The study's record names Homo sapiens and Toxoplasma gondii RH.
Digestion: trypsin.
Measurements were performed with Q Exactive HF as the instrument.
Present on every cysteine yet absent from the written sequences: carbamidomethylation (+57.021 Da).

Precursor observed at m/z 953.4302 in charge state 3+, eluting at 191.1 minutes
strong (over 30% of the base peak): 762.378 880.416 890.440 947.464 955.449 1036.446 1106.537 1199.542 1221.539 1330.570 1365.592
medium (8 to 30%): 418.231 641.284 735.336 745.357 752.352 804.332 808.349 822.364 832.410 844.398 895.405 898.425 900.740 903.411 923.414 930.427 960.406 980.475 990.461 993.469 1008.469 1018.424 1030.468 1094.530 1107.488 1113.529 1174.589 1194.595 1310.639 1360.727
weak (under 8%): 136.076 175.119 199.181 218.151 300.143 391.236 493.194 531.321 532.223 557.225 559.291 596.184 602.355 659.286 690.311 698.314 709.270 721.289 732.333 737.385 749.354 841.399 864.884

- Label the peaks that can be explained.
  y2 +AK = 218.151, y4 +AE = 418.231, y5 +L = 531.321, y6 +A = 602.355, y7 +C = 762.378, y9 +GA = 890.440, y10 +G = 947.464, y11 +C = 1107.488, y12 +N = 1221.539, y14 +GS = 1365.592, b6 = 659.286, b7 +Y = 822.364, b9 +VD = 1036.446, y7-NH3 = 745.357, y10-NH3 = 930.427, y19-H2O^2 = 960.406, b6-H2O = 641.284, b7-H2O = 804.332, b8-H2O = 903.411, b9-H2O = 1018.424, a2 = 199.181, DDYV internal = 493.194, Y immonium = 136.076

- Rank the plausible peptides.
  LLSDDDYVDIACLGSNCGGACALAEAK
Certainty: near certain
Close rivals: nothing close

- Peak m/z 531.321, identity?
  The ion observed at m/z 531.321 is y5. It represents the last 5 residues (LAEAK), charge 1+.

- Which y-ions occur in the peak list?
  y2, y4, y5, y6, y7, y9, y10, y11, y12 and y14.

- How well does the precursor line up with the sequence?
  A theoretical m/z of 953.4262 puts the error at +4.2 ppm.